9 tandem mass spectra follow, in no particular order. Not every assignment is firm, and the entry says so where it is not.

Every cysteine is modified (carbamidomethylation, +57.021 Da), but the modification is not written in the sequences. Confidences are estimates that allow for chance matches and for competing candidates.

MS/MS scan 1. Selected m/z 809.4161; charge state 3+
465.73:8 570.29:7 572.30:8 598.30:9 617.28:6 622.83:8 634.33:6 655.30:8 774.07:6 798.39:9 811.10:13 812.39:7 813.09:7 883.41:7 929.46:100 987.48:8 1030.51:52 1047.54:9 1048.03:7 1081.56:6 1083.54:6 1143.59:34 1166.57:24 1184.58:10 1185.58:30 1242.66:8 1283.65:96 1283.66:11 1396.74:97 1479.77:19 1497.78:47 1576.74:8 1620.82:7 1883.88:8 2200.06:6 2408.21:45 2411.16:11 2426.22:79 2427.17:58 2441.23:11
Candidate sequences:
1. RLEEPEESK[+86.0368]VLTPEEQLADK [low, 40%]
2. another sequence or form [low, 60%]
Peak assignments: {"y8": 929.46, "y9": 1030.51, "y10": 1143.59, "y10(2+)": 572.30, "y11": 1242.66, "b7": 883.41, "b9": 1184.58, "b10": 1283.65, "b11": 1396.74, "b12": 1497.78, "b17(2+)": 1047.54, "b9-H2O": 1166.57, "b12-H2O": 1479.77, "parent": 2426.22}

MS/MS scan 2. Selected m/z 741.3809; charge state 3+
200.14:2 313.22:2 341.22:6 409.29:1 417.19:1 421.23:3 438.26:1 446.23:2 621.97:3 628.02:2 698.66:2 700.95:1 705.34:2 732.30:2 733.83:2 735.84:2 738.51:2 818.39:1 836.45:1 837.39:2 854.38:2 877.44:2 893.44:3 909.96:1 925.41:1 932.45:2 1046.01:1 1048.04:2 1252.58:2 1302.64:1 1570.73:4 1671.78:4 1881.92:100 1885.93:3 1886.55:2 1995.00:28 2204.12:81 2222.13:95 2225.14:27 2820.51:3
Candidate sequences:
1. QVIPLTEEEK[+86.0368]TEHGVAAER [very low, 35%]
2. another sequence or form [moderate, 65%]
Peak assignments: {"y4": 446.23, "y13": 1570.73, "y14": 1671.78, "y16": 1881.92, "y17": 1995.00, "b3": 341.22, "b4": 438.26, "y16-H2O(2+)": 932.45, "a2": 200.14, "a3": 313.22, "parent": 2222.13}

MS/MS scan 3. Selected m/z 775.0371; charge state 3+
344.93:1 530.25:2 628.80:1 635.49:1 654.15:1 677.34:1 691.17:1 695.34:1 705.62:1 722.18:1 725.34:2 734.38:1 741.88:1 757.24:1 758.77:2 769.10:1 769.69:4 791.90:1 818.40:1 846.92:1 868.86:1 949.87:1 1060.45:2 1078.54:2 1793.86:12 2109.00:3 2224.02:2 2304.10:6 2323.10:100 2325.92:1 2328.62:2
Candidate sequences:
1. VDSDITNEADGKPQTFDK[+86.0368]EK [very low, 35%]
2. another sequence or form [moderate, 65%]
Peak assignments: {"y8": 1078.54, "y14(2+)": 846.92, "y15": 1793.86, "y18": 2109.00, "y19": 2224.02, "b5": 530.25, "b10": 1060.45, "y5-H2O": 734.38, "parent": 2323.10}

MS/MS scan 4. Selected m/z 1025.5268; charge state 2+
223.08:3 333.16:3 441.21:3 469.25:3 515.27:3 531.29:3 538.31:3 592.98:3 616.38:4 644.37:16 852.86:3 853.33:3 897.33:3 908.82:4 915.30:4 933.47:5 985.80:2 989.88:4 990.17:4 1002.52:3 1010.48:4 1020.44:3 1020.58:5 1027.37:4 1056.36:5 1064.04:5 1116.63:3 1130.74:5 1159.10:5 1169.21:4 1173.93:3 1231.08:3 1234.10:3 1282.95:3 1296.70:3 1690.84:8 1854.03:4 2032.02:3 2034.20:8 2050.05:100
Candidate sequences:
1. LFVGNLPADITEDEFK[+86.0368]R [low, 40%]
2. another sequence or form [low, 60%]
Peak assignments: {"y7": 1010.48, "y14": 1690.84, "b5": 531.29, "b6": 644.37, "parent": 2050.05}

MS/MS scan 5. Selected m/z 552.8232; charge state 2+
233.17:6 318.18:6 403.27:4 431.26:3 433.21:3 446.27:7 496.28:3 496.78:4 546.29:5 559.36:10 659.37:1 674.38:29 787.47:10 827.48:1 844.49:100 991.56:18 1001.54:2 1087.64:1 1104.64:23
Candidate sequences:
1. LFGLDIK[+86.0368]GR [high, 85%]
2. another sequence or form [very low, 15%]
Protein match: Mitochondrial amidoxime reducing component 2 (Mtarc2, Q922Q1)
Peak assignments: {"y3": 446.27, "y4": 559.36, "y5": 674.38, "y6": 787.47, "y7": 844.49, "y8": 991.56, "y8(2+)": 496.28, "b3": 318.18, "b4": 431.26, "b5": 546.29, "b6": 659.37, "a2": 233.17, "a4": 403.27, "parent": 1104.64, "FGLD internal": 433.21, "y8(2+) isotope": 496.78}

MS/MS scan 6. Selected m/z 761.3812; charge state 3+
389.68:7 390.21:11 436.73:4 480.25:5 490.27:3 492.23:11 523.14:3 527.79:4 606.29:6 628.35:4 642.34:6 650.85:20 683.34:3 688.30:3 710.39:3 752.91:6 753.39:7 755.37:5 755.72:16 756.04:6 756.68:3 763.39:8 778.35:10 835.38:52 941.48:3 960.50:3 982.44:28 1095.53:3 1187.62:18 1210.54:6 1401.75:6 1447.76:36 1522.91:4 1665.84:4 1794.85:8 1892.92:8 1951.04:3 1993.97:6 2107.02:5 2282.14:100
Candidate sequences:
1. RLDCLK[+86.0368]SLDLFGCEVTNR [moderate, 80%]
2. another sequence or form [very low, 20%]
Peak assignments: {"y3": 390.21, "y6": 778.35, "y6(2+)": 389.68, "y7": 835.38, "y8": 982.44, "y9": 1095.53, "y10": 1210.54, "b6(2+)": 436.73, "b7(2+)": 480.25, "b9": 1187.62, "b10(2+)": 650.85, "b11": 1447.76, "b12(2+)": 752.91, "b15": 1892.92, "b16": 1993.97, "b7-H2O": 941.48, "b8-H2O(2+)": 527.79, "b10-NH3(2+)": 642.34, "parent-H2O(3+)": 755.37, "parent-NH3(3+)": 755.72, "parent": 2282.14}

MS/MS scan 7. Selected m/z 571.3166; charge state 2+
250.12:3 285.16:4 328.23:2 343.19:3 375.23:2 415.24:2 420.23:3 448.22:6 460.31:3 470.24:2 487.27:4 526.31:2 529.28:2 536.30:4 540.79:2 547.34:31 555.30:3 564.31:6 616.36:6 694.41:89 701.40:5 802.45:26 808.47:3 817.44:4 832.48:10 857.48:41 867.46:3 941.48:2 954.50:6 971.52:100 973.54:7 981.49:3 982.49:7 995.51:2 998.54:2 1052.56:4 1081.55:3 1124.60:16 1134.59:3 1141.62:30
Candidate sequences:
1. AVNYFSK[+86.0368]VK [moderate, 80%]
2. AVNYFSKVK[+86.0368] [very low, 10%]
Localization is not certain.
Peak assignments (best match): {"y3": 460.31, "y4": 547.34, "y5": 694.41, "y6": 857.48, "y7": 971.52, "b3": 285.16, "b4": 448.22, "b8": 995.51, "y7-NH3": 954.50, "a4": 420.23, "parent": 1141.62}

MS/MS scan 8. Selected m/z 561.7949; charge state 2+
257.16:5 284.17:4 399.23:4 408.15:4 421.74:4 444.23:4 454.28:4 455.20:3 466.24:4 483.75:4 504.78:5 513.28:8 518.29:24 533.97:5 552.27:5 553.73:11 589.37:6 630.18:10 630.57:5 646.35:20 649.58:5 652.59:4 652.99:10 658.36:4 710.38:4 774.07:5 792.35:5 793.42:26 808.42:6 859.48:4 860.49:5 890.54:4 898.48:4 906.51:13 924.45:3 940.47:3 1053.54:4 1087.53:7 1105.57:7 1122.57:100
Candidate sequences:
1. DTIFQK[+86.0368]ER [high, 90%]
Protein match: Protein kinase C delta type (Prkcd, P28867)
Peak assignments: {"y3": 518.29, "y4": 646.35, "y5": 793.42, "y6": 906.51, "parent": 1122.57}

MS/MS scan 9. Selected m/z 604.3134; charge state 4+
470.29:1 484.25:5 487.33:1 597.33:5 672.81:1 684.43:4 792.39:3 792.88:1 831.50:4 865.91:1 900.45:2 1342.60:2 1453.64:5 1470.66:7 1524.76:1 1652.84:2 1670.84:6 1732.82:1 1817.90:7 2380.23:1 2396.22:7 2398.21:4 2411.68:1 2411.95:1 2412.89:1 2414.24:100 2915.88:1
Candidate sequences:
1. KDIIK[+86.0368]FLQDHGSDSFLAEHK [low, 40%]
2. another sequence or form [low, 60%]
Peak assignments: {"y4": 484.25, "y5": 597.33, "y12": 1342.60, "y13": 1470.66, "y15(2+)": 865.91, "b4": 470.29, "b5": 684.43, "b6": 831.50, "b13(2+)": 792.39, "b14": 1670.84, "b15": 1817.90, "y13-NH3": 1453.64, "b14-H2O": 1652.84, "b15-H2O(2+)": 900.45, "parent": 2414.24}

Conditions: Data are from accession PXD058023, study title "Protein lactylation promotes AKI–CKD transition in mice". Source organism: Mus musculus. The protease used was trypsin. Mass spectrometer: timsTOF Pro. Peaks come from MaxQuant's processed lists, in which most multiply charged fragments are given as 1+.